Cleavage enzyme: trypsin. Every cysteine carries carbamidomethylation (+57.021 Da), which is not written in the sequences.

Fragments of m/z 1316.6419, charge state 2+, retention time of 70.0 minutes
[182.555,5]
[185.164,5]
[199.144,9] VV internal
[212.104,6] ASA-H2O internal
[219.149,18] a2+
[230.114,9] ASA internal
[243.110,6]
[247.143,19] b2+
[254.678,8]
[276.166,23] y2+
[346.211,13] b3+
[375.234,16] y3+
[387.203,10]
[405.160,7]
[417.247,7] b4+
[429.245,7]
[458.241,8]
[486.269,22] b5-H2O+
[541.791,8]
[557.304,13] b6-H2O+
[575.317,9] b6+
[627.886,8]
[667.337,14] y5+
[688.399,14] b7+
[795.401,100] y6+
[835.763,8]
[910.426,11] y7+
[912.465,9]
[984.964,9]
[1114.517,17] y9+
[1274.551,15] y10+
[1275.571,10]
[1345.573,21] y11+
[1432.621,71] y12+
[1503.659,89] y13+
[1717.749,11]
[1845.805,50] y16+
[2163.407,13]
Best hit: FVVASALVENVASACGFDQYEVTR (very strong)
Modifications: only the fixed ones; Elemental formula: C116H178N30O38S; Calculated mass: 2631.2639 Da; Cleavages seen: 16 of 23; Order not shown by the fragments: F1-V2, S5-A6, E9-V11, G16-F17, Y20-E21, T23-R24